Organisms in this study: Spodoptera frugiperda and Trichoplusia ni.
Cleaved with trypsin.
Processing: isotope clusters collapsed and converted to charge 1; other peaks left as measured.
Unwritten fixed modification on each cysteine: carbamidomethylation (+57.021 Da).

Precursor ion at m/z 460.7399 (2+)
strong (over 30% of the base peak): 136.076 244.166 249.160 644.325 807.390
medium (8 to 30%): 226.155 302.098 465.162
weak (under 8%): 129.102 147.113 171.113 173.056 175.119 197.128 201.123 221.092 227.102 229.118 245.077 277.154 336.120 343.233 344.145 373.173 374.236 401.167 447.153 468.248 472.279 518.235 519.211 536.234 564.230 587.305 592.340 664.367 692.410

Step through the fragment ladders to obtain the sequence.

The precursor appears at m/z 460.7399 with charge 2+; its neutral mass is 919.465 Da.

y ladder (C-terminus first), start = water + proton (19.018):
y1 147.113: +128.095 = K
y2 244.166: +97.053 = P
y3 343.233: +99.067 = V
y4 472.279: +129.046 = E
y5 587.305: +115.026 = D
y6 644.325: +57.020 = G
y7 807.390: +163.065 = Y
Step from the final y ion to the whole peptide (MH+): 113.08 = L/I

For the matched peptide, LYGDEVPK, the calculated mass is 919.465 Da. The mass differences alone cannot distinguish L from I.

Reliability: 99%
Annotation:
129.102 → y1-H2O
136.076 → Imm-Y
147.113 → y1
173.056 → int(GD)
197.128 → int(VP)
201.123 → int(EV-CO)
221.092 → int(YG)
226.155 → y2-H2O
229.118 → int(EV)
244.166 → y2
245.077 → int(DE)
249.160 → a2
277.154 → b2
302.098 → int(GDE)
336.120 → int(YGD)
343.233 → y3
344.145 → int(DEV)
401.167 → int(GDEV)
465.162 → int(YGDE)
472.279 → y4
587.305 → y5
644.325 → y6
807.390 → y7